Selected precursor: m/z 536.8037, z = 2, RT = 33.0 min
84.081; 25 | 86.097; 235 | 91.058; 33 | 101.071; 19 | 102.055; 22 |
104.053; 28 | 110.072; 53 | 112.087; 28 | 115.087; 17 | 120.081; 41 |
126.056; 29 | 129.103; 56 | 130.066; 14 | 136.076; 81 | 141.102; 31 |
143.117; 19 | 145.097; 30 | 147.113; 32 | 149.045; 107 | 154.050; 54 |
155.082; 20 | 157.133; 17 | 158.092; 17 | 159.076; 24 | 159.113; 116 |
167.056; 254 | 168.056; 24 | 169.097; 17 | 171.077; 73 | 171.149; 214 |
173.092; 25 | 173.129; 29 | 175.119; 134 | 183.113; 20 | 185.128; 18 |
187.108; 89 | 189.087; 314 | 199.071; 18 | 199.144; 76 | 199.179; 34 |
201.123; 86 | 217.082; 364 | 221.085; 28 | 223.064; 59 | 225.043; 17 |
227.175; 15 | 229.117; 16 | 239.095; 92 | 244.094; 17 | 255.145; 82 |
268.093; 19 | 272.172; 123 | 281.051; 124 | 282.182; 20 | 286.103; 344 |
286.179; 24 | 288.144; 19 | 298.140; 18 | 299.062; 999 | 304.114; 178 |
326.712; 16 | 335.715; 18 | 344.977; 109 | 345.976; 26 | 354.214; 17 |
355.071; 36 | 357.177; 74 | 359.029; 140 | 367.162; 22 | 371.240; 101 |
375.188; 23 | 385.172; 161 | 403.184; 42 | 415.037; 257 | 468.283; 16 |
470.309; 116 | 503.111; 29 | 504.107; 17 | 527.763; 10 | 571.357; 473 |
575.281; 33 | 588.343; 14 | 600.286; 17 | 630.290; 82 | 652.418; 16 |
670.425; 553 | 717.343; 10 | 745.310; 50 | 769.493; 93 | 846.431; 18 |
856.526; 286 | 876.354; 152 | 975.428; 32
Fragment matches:
y1: 175.119
y2: 272.172
y3: 371.240
y4: 470.309
y5: 571.357
y5(2+): 286.179
y6: 670.425
y6(2+): 335.715
y7: 769.493
y8: 856.526
b2: 217.082
b3: 304.114
b4: 403.184
y1-NH3: 158.092
y2-NH3: 255.145
y3-NH3: 354.214
y6-H2O: 652.418
y6-H2O(2+): 326.712
b2-H2O: 199.071
b3-H2O: 286.103
b4-H2O: 385.172
a2: 189.087
a4: 375.188
int SV-CO: 159.113
int SV-H2O: 169.097
int VT-CO: 173.129
int VT-H2O: 183.113
int SV: 187.108
int VT: 201.123
immonium E: 102.055
immonium R-NH3: 112.087
Top hit: SESVVTVVPR, 0.99
Chemical formula: C46H81N13O16 | Theoretical neutral mass: 1071.5924 Da | Precursor error: +0.4 ppm | Share of listed intensity explained: 48% | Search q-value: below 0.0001 | Protein: Maltooligosyl trehalose synthase ((1, 4)-alpha-D-glucan 1-alpha-D-glucosylmutase) (treY, Q0RNX0) | Position in protein: 752-761 | Organism: Frankia alni | Observed mass: 1071.593 Da
Probable co-eluting peptide: VVMDYYER [z=2] - b2 199.144, y4 630.290, y5 745.310, y6 876.354, y7 975.428

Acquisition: The specimen is from Frankia alni ACN14a. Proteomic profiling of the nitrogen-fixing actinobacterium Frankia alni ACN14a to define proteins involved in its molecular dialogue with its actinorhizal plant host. The sample: strain: ACN14a. Proteins were subjected to digestion with trypsin. The data come from Q Exactive.